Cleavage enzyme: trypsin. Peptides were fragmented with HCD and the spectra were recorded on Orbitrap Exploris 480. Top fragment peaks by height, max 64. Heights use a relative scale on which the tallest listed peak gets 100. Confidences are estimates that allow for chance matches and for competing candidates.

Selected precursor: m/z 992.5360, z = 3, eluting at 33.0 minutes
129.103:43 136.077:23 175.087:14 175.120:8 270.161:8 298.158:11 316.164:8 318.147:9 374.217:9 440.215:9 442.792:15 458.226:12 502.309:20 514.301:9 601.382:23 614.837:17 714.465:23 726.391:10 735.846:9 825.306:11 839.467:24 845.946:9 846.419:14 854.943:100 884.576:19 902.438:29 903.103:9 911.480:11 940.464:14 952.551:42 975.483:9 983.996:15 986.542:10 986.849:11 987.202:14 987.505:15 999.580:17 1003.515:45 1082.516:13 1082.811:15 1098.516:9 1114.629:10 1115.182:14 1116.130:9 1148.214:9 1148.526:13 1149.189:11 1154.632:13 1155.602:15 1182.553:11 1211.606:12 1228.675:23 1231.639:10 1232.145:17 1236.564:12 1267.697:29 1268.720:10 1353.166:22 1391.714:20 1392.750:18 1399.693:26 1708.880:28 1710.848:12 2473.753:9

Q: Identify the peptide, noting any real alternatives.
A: IKGTNPDLIW[Oxidation]LPGYYNDDGLIVKQAR
P(correct): 90%

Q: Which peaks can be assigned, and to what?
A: 136.077 (immonium Y) | 175.120 (y1) | 318.147 (int(PGY)) | 374.217 (y3) | 440.215 (int(NPDL)) | 442.792 (y8++) | 502.309 (y4) | 514.301 (b5) | 601.382 (y5) | 614.837 (y11++) | 714.465 (y6) | 726.391 (b7) | 839.467 (b8) | 845.946 (y15-H2O++) | 846.419 (y15-NH3++) | 854.943 (y15++) | 884.576 (y8) | 911.480 (y16++) | 952.551 (b9) | 986.542 (prec-H2O+++) | 986.849 (prec-NH3+++) | 1003.515 (y17-H2O++) | 1114.629 (y10) | 1154.632 (b10) | 1228.675 (y11) | 1231.639 (y21++) | 1232.145 (y21++ 13C) | 1267.697 (b11) | 1391.714 (y12) | 1392.750 (b25-NH3++) | 1708.880 (y15)

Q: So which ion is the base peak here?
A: m/z 854.943 corresponds to y15++, i.e. the last 15 residues (PGYYNDDGLIVKQAR), charge 2+.

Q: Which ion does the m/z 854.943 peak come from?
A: The peak at m/z 854.943 is the ion y15++, which here means the last 15 residues (PGYYNDDGLIVKQAR), charge 2+.

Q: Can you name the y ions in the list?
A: y1, y3, y4, y5, y6, y8, y10, y11, y12, y15, y16 and y21.

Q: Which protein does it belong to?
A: Extracellular ligand-binding receptor (DEACI_0435, A0A8S0XAH4), residues 228 to 253.